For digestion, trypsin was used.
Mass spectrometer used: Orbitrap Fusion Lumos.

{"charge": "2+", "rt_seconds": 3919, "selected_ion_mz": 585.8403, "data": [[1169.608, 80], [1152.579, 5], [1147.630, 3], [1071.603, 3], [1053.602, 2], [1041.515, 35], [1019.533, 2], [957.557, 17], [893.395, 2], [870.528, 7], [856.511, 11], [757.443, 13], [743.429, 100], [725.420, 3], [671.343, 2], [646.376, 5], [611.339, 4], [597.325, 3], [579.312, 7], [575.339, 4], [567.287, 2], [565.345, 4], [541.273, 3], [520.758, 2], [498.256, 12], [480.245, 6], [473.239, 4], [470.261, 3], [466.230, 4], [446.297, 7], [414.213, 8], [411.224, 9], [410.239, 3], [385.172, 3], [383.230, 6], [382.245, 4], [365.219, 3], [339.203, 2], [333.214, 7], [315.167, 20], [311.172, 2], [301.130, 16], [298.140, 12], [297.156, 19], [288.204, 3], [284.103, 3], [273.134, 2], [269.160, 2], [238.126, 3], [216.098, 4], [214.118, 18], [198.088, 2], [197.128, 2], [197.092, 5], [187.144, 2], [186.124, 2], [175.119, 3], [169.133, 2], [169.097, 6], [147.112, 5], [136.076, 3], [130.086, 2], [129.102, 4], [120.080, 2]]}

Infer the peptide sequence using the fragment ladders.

A neutral mass of 1169.666 Da follows from the precursor at m/z 585.8403 with charge 2+.

y series, C-terminal end first, starting from the mass of water plus a proton (19.018):
y1 147.112: +128.094 = K
y3 333.214: +186.102 = a gap (could be S + V, in either order)
y4 446.297: +113.083 = L/I
y5 575.339: +129.042 = E
y6 646.376: +71.037 = A
y7 743.429: +97.053 = P
y8 856.511: +113.082 = L/I
y9 957.557: +101.046 = T
y10 1071.603: +114.046 = N
From the last y ion to the intact peptide (MH+): 99.07 = V

The b series is read from the N-terminus and starts from a proton (1.007):
b2 214.118: +213.111 = a gap (could be G + R, or N + V, in either order)
b3 315.167: +101.049 = T

Result: VNTLPAEL<186.102>K, incomplete where a mass is shown. Each L may be isoleucine.

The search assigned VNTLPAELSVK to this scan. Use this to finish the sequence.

- SV: calculated 186.100, observed 186.102
Whole peptide: calculated 1169.666 Da, measured 1169.666.

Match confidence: almost certain, 99%
Peak assignments:
147.11	y(1)
333.21	y(3)
446.30	y(4)
575.34	y(5)
646.38	y(6)
743.43	y(7)
856.51	y(8)
957.56	y(9)
1071.60	y(10)
214.12	b(2)
315.17	b(3)
129.10	y(1)-H2O
130.09	y(1)-NH3
725.42	y(7)-H2O
1053.60	y(10)-H2O
197.09	b(2)-NH3
297.16	b(3)-H2O
298.14	b(3)-NH3
410.24	b(4)-H2O
411.22	b(4)-NH3
579.31	b(6)-NH3
186.12	a(2)
169.10	int. PA
198.09	int. NT-H2O
216.10	int. NT
383.23	int. TLPA
498.26	int. PAELS
597.33	int. PAELSV